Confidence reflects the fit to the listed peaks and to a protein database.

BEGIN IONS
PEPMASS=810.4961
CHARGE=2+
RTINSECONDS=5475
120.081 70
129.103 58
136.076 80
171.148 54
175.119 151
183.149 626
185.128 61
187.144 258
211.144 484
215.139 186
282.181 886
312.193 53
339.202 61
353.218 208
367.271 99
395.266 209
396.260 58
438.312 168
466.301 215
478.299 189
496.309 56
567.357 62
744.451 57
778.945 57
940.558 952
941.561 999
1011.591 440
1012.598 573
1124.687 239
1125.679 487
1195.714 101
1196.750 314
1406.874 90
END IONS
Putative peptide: TLPLAIAPVVIGTGAAR
Confidence: very high, 99%
Calculated mass: 1618.9770 Da
Explained intensity: 60%
Backbone bonds with an ion: 7 of 16
Neutral mass: 1618.978 Da
Residues the ladder does not order: T1-L2, P8-A16
Interpreted peaks:
175.119	y1
187.144	a2
215.139	b2
282.181	int PLA
312.193	b3
353.218	int AIAP
395.266	int LPLA
466.301	int PLAIA
478.299	b5-H2O
496.309	b5
940.558	y10
941.561	y10 isotope
1011.591	y11
1124.687	y12
1195.714	y13

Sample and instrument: Organism(s): Microbacterium sp. Sample conditions: strain: HG3. Proteins were cut into peptides with trypsin. The measurements were made on Q Exactive HF.